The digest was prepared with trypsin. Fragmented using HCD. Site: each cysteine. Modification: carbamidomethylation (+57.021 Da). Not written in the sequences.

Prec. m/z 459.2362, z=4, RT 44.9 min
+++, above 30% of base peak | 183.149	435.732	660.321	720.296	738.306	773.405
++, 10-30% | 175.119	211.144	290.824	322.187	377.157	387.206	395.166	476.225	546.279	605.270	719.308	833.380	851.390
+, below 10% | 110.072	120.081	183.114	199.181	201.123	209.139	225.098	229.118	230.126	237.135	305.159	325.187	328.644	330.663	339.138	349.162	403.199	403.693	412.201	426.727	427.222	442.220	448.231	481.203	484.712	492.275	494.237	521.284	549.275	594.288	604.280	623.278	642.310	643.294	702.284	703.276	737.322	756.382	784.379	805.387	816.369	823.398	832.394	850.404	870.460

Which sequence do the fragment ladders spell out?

Precursor: m/z 459.2362; charge: 4+; neutral mass: 1832.916 Da.

y series (read from the C-terminus; start 19.018, water plus a proton):
y1 175.119: +156.101 = R
y2 322.187: +147.068 = F
y4 546.279: +224.092 = a gap that could be H + S
y5 660.321: +114.042 = N
y6 773.405: +113.084 = L/I
y7 870.460: +97.055 = P
Going from the last y ion to the whole peptide (MH+): 963.46 = residues left unassigned

b ions read from the N-terminal end; the starting point is a proton (1.007):
b 395.166: +394.159 = residues left unassigned
b 494.237: +99.071 = V
b 623.278: +129.041 = a gap consistent with E
b 738.306: +115.028 = D
b 851.390: +113.084 = L/I

From b 851.390, y 870.460 and the neutral mass: 113.08 = L/I

Combined: <gap 394.159>V<gap 129.041>DLLPLN<gap 224.092>FR. These steps give only the mass of each gap. L stands for leucine or isoleucine, which have the same mass.

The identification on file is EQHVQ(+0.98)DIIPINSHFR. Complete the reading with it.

394.159 Da is EQH, whose residues add up to 394.160.
129.041 Da is Q(+0.98), whose residues add up to 129.043.
224.092 Da is SH, whose residues add up to 224.091.
The peptide's calculated mass is 1832.917 Da.

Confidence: confident
Annotated peaks:
110.072: imm. H
120.081: imm. F
175.119: y1
183.149: int IP-CO
201.123: int VQ(+0.98)-CO
209.139: int HV-CO
211.144: int IP
225.098: int SH
229.118: int VQ(+0.98)
230.126: y3++
237.135: int HV
290.824: y7+++
305.159: y2-NH3
322.187: y2
325.187: int PIN
330.663: y5++
339.138: int NSH
377.157: b3-H2O
387.206: y6++
395.166: b3
426.727: y7-H2O++
427.222: y7-NH3++
435.732: y7++
442.220: y3-NH3
476.225: b4-H2O
481.203: int HVQ(+0.98)D
492.275: y8++
494.237: b4
546.279: y4
549.275: int PINSH
605.270: b5-H2O
623.278: b5
642.310: y5-H2O
643.294: y5-NH3
660.321: y5
720.296: b6-H2O
738.306: b6
756.382: y6-NH3
773.405: y6
823.398: a7
833.380: b7-H2O
851.390: b7
870.460: y7